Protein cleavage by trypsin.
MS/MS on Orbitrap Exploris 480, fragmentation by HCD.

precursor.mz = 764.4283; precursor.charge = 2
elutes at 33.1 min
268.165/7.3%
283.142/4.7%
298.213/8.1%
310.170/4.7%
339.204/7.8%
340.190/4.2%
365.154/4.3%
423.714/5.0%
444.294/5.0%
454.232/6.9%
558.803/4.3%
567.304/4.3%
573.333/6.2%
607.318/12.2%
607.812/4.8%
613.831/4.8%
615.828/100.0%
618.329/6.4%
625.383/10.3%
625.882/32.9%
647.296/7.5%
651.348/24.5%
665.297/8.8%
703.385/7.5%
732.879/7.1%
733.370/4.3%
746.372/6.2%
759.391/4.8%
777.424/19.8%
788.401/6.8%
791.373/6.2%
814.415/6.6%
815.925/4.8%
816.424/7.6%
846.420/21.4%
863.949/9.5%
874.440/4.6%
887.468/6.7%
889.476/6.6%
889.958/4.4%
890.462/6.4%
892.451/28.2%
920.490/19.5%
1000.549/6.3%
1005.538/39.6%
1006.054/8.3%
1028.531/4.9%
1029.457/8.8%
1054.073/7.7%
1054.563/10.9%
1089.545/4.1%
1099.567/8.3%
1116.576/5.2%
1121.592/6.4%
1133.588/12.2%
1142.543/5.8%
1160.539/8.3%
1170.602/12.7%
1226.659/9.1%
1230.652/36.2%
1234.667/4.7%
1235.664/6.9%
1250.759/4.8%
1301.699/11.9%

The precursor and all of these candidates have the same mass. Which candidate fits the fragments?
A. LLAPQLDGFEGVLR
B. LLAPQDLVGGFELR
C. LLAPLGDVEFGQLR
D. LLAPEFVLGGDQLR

Choice A (LLAPQLDGFEGVLR).

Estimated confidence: firm
Ion assignments: 444.294: y4; 573.333: y5; 777.424: y7; 892.451: y8; 1005.538: y9; 1133.588: y10; 567.304: y10++; 1230.652: y11; 615.828: y11++; 1301.699: y12; 651.348: y12++; 298.213: b3; 703.385: y6-NH3; 874.440: y8-H2O; 1116.576: y10-NH3; 607.318: y11-NH3++; 339.204: internal PQL; 454.232: internal PQLD